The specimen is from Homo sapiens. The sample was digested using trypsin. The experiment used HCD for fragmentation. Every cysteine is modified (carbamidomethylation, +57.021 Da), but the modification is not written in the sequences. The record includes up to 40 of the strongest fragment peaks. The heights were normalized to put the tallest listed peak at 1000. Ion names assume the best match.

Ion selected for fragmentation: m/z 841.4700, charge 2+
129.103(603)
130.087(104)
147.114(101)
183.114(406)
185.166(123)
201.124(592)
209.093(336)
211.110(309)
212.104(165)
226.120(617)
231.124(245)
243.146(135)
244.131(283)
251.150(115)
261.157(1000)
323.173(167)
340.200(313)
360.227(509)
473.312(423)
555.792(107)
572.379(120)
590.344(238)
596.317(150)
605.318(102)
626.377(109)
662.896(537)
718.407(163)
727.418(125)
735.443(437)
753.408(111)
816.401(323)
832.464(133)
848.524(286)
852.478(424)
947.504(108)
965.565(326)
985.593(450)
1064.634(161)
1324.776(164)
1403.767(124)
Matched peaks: {"147.114": "y1", "261.157": "y2", "360.227": "y3", "473.312": "y4", "572.379": "y5", "735.443": "y6", "848.524": "y7", "985.593": "y8", "1324.776": "y11", "662.896": "y11^2+", "727.418": "y12^2+", "947.504": "b8", "555.792": "b9^2+", "605.318": "b10^2+", "129.103": "y1-H2O", "130.087": "y1-NH3", "243.146": "y2-H2O", "244.131": "y2-NH3", "718.407": "y6-NH3", "211.110": "b2-H2O", "816.401": "b7-H2O", "596.317": "b10-H2O^2+", "1403.767": "b12-H2O", "201.124": "a2", "832.464": "precursor-H2O^2+", "212.104": "int(PN)", "251.150": "int(HI)", "340.200": "int(PNK)", "590.344": "int(PNKHI)", "753.408": "int(PNKHIY)"}
Proposed sequence: EVEPNKHIYVLVNK
Match probability: 0.99
Modified residues: none; Molecular formula: C77H124N20O22; Calculated mass: 1680.9199 Da; Error: +3.3 ppm; Matched intensity: 74%; Cleavages seen: 10 of 13; Observed mass: 1680.925 Da; Order not fixed by the main ion series: E1-V2, P4-K6